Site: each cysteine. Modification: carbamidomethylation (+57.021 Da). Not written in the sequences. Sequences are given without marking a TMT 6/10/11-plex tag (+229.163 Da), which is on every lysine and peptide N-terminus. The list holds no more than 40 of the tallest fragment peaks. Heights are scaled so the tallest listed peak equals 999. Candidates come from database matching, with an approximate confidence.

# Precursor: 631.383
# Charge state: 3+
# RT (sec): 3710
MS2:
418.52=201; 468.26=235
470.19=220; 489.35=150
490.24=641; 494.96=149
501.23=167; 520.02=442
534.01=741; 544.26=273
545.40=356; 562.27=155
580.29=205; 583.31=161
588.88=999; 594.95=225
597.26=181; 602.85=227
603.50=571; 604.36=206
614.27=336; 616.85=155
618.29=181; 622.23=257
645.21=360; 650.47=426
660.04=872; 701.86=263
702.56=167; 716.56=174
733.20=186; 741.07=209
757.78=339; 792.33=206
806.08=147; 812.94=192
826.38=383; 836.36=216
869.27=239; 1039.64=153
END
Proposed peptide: GLTIPDGGVHIIGGK (secure)
Modifications: only the fixed ones
Theoretical neutral mass: 1891.1297 Da
Matched intensity: 47%
Cleavages seen: 7 of 14
Residues the ladder does not order: G1-T3, P5-D6, G7-V9, G13-K15
What each peak is: 490.24: y3 | 603.50: y4 | 716.56: y5 | 534.01: y9++ | 501.23: b3 | 614.27: b4 | 826.38: b6 | 1039.64: b9 | 520.02: b9++ | 588.88: b10++ | 645.21: b11++ | 701.86: b12++ | 836.36: y6-NH3 | 604.36: y4 iso1

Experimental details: organism=Mus musculus. Recorded for this sample: strain: embryonic stem cells; material: cells; extract: CAPTURE2.0 biotin pull-down (biotinylated dCas9 with MIR-targeting sgRNAs). Cleavage enzyme: trypsin. Acquisition: CID on Orbitrap Eclipse. The fragment scans are low resolution (about ±0.5 m/z).